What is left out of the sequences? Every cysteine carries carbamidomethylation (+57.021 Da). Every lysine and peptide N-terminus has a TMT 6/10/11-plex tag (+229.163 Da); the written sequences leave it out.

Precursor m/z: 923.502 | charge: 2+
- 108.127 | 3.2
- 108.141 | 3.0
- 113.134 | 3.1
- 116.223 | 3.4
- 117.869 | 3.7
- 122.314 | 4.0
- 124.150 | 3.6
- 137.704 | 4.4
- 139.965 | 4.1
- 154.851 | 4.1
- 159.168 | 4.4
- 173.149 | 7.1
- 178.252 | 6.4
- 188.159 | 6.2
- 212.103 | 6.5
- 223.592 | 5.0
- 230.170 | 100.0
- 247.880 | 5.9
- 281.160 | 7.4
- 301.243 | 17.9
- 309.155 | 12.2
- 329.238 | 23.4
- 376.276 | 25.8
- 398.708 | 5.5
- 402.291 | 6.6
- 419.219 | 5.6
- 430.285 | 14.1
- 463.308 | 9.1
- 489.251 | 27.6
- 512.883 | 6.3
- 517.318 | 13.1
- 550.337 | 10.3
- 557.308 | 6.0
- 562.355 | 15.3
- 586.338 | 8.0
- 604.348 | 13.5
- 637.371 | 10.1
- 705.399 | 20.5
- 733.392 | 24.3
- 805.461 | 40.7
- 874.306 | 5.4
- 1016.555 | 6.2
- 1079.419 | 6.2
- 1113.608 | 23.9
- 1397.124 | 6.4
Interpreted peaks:
y1 376.276
y2 463.308
y3 550.337
y4 637.371
y6 805.461
y8 1016.555
y9 1113.608
y9++ 557.308
b1 329.238
b2 430.285
b3 517.318
b4 604.348
b5 733.392
b4-H2O 586.338
a1 301.243
a2 402.291
a5 705.399
internal PN 212.103
internal PPN 309.155
whole tag 230.170
Candidates, best first:
* VTSSEPPNPASSSK 0.99
Theoretical neutral mass: 1844.9886 Da
Intensity explained: 71%
Backbone bonds with an ion: 11 of 13
From protein: UBX domain-containing protein 4 (UBXN4, Q92575)
Protein positions: 446-459
Species: Homo sapiens
Stretches of unproven order: P7-N8, P9-A10

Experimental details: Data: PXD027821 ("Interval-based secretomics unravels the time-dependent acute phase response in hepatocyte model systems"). Sample origin: Homo sapiens. The study measures time-resolved protein secretion of the hepatocyte cell lines HepG2 and HepaRG after acute-phase stimulation with IL1b or IL6, using short serum-free collection windows over several days. It also tests ADAM and matrix metalloprotease inhibitors, such as TAPI-0, for their effect on cell surface shedding. Samples were multiplexed with TMT labels. Experimental condition: material: secretome (cell culture supernatant). Protease for the digest: trypsin. Spectrometer: Q Exactive.